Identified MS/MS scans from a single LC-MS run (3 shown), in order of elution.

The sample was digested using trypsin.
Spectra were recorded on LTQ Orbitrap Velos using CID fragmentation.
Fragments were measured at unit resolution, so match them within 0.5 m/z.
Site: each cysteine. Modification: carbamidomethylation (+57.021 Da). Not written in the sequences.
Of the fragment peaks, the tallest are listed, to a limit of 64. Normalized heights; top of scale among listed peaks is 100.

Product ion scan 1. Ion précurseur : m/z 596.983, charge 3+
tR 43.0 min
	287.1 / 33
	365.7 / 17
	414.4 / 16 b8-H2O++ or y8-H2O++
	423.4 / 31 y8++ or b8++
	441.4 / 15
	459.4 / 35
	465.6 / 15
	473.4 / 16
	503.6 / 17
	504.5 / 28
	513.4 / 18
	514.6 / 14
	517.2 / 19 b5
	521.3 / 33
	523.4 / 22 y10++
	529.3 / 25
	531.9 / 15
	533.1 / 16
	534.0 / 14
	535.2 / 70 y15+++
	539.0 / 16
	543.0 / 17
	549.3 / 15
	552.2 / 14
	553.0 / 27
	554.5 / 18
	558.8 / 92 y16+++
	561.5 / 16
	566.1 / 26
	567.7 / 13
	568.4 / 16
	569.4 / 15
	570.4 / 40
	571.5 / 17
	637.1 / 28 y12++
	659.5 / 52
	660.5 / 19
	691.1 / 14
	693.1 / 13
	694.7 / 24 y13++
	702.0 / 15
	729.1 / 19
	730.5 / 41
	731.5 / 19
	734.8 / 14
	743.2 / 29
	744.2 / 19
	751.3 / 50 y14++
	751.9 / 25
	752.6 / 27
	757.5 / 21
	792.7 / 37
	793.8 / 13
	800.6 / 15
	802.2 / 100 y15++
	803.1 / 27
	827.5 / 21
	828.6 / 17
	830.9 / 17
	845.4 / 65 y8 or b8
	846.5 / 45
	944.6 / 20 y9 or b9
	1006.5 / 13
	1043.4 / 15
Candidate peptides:
1. DATNDKVTVEAAEAVKK (high)
Chemical formula: C75H129N21O29 | Theoretical neutral mass: 1787.9265 Da | Order taken from the database: K6-V7, T8-K17

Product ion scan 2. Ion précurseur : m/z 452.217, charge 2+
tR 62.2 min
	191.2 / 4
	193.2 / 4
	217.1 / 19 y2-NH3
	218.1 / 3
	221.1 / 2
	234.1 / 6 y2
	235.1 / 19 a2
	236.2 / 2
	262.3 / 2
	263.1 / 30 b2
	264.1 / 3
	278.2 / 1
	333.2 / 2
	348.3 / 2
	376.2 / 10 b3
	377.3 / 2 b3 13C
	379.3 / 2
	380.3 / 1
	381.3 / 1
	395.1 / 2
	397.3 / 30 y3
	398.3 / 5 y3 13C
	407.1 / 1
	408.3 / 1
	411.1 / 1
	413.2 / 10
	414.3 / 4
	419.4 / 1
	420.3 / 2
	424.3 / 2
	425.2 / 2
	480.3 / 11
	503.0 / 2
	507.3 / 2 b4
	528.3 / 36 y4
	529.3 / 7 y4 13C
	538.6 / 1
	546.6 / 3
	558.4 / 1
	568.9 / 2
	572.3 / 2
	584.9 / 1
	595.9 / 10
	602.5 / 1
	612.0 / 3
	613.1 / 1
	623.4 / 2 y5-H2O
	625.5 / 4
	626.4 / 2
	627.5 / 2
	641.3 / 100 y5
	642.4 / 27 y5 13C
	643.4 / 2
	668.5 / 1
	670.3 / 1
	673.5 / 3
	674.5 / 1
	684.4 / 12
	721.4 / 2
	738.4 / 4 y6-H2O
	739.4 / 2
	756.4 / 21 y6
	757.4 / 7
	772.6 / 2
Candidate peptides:
1. FDLMYSK (high)
Chemical formula: C42H62N8O12S | Theoretical neutral mass: 902.4208 Da | Order taken from the database: S6-K7

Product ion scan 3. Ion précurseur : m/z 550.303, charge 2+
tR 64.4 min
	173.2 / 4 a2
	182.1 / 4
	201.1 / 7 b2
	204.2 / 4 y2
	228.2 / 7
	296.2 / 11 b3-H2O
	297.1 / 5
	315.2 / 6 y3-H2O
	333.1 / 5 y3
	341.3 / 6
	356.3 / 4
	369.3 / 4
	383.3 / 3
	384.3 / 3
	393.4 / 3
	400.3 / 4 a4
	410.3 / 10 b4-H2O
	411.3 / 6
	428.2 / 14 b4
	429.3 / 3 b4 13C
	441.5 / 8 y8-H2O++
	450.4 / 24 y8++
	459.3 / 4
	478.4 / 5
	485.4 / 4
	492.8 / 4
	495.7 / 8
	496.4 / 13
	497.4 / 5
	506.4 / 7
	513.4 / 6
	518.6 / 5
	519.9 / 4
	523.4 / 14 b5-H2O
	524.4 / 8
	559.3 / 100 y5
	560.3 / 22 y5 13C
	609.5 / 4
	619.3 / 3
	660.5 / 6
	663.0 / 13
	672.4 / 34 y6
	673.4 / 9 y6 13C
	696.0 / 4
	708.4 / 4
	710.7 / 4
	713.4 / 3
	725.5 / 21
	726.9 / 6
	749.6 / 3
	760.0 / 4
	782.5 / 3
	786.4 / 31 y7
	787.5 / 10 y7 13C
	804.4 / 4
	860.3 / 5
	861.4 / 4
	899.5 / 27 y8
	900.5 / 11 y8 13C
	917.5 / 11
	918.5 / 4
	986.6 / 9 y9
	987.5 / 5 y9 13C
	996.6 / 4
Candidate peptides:
1. LSLNLPEEGK (very high)
Chemical formula: C48H82N12O17 | Theoretical neutral mass: 1098.5921 Da | Order taken from the database: P6-E7, G9-K10